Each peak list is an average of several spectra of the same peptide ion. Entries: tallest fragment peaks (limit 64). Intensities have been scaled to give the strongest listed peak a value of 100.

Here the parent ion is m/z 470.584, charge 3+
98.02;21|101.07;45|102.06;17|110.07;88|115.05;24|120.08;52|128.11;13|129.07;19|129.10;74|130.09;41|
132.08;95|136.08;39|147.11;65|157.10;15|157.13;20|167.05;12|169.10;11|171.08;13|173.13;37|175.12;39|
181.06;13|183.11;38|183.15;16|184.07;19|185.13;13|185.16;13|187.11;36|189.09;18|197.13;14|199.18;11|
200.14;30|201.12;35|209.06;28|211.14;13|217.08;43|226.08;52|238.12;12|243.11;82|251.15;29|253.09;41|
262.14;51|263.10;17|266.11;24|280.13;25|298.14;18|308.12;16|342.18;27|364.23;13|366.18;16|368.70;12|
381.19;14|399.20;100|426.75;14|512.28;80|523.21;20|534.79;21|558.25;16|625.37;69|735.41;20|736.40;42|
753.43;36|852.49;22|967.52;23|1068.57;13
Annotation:
399.20  y3
110.07  immonium H
243.11  b2
512.28  y4
129.10  y1-H2O
625.37  y5
147.11  y1
226.08  b2-NH3
262.14  y2
101.07  immonium Q
217.08  int TD
736.40  y6-NH3
253.09  int HD
130.09  y1-NH3
183.11  int VT-H2O
173.13  int VT-CO
753.43  y6
201.12  int VT
251.15  int LH
342.18  b3
967.52  y8
852.49  y7
534.79  y9++
735.41  y6-H2O
189.09  int TD-CO
558.25  b5
366.18  int LHD
426.75  y7++
381.19  y3-H2O
364.23  int ILH
1068.57  y9
368.70  y6-NH3++
Best candidate: NQVTDVQILHDK [99%]
Formula: C60H100N18O21
Theoretical neutral mass: 1408.7310 Da
Bond coverage: 10 of 11
Taxon: Escherichia coli
Order not fixed by the main ion series: N1-Q2

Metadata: The sample comes from Escherichia coli. Tandem mass spectra were obtained by HCD.